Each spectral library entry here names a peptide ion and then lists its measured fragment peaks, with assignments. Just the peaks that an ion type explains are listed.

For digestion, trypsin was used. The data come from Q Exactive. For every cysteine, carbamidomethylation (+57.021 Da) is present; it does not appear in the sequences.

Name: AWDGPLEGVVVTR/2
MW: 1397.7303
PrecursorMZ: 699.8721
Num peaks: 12
159.093 9 immonium W
175.120 20 y1
230.131 50 a2
258.125 57 b2
373.152 9 b3
375.236 9 y3
474.306 20 y4
485.291 11 y9^2+
630.397 65 y6
759.438 45 y7
1026.596 75 y10
1141.623 100 y11
Probability: 0.99

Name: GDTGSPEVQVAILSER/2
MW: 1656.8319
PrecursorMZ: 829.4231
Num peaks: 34
145.061 3 a2
159.078 3 internal TG
175.120 7 y1
199.109 5 internal PE-CO
227.103 17 internal PE
246.109 6 a3
256.094 3 b3-H2O
274.105 6 b3
313.116 5 b4-H2O
326.172 11 internal PEV
391.195 14 y3
400.148 16 b5-H2O
418.159 16 b5
454.233 8 internal PEVQ
504.280 20 y4
553.305 5 internal PEVQV
611.848 4 y11-H2O^2+
612.341 3 y11-NH3^2+
617.365 13 y5
620.852 44 y11^2+
624.338 3 internal PEVQVA
626.244 4 b7-H2O
664.366 3 y12^2+
688.402 33 y6
725.311 4 b8-H2O
743.322 3 b8
787.471 24 y7
898.510 3 y8-NH3
915.530 44 y8
1014.600 28 y9
1143.641 11 y10
1240.696 100 y11
1327.727 7 y12
1384.755 5 y13
Probability: 0.99

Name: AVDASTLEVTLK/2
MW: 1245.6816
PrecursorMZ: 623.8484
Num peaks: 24
86.097 2 immonium L/I
129.103 2 y1-H2O
143.119 100 a2
147.113 6 y1
159.077 6 internal AS
171.114 44 b2
187.072 5 internal DA
215.104 6 internal VD
256.094 2 internal DAS-H2O
260.198 4 y2
274.104 2 internal DAS
286.141 32 b3
329.183 3 a4
357.180 4 b4
361.246 14 y3
431.215 2 internal STLE
460.314 9 y4
589.358 8 y5
702.446 10 y6
803.491 13 y7
890.523 25 y8
961.560 14 y9
1058.578 4 y10-H2O
1076.588 48 y10
Probability: 0.99